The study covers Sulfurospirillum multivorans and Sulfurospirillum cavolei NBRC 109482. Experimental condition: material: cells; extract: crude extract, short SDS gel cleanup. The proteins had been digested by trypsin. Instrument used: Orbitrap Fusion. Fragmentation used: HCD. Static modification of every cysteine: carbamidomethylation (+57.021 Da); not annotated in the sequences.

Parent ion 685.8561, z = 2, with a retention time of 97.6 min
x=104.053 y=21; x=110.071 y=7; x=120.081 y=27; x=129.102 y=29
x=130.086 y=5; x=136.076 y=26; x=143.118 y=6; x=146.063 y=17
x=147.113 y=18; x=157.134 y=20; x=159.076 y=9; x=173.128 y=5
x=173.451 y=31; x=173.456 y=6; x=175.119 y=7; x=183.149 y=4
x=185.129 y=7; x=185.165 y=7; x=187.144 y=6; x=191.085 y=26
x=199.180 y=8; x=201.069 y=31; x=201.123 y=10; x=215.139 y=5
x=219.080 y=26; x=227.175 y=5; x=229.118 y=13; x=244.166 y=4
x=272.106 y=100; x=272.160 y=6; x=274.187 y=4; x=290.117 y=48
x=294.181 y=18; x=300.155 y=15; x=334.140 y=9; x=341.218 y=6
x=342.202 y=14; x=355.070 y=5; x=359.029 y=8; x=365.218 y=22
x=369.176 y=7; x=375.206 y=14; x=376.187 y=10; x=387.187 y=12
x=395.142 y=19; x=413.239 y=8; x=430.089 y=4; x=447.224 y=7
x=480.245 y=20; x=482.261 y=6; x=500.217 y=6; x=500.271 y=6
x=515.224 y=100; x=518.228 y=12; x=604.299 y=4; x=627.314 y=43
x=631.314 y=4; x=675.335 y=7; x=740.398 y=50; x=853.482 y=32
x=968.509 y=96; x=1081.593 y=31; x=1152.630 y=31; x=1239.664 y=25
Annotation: 147.113 (y1 +K), 294.181 (y2 +F), 365.218 (y3 +A), 480.245 (y4 +D), 627.314 (y5 +F), 740.398 (y6 +I), 853.482 (y7 +I), 968.509 (y8 +D), 1081.593 (y9 +I), 1152.630 (y10 +A), 1239.664 (y11 +S), 219.080 (b2 +MS), 290.117 (b3 +A), 518.228 (b5 +ID), 631.314 (b6 +I), 129.102 (y1-H2O), 130.086 (y1-NH3), 201.069 (b2-H2O), 272.106 (b3-H2O), 500.217 (b5-H2O), 191.085 (a2), 157.134 (int AI-CO), 159.076 (int SA), 185.129 (int AI), 199.180 (int II-CO), 201.123 (int ID-CO), 227.175 (int II), 229.118 (int ID), 272.160 (int SAI), 300.155 (int AID), 334.140 (int FDA), 342.202 (int IDI), 376.187 (int IFD), 387.187 (int SAID), 413.239 (int AIDI), 447.224 (int IFDA), 104.053 (imm(M)), 120.081 (imm(F))
Hits:
1. MSAIDIIFDAFK 0.99
Modified residues: none
Chemical formula: C64H99N13O18S
Calculated monoisotopic mass: 1369.6952 Da
Taxon: Sulfurospirillum multivorans
Order not fixed by the main ion series: none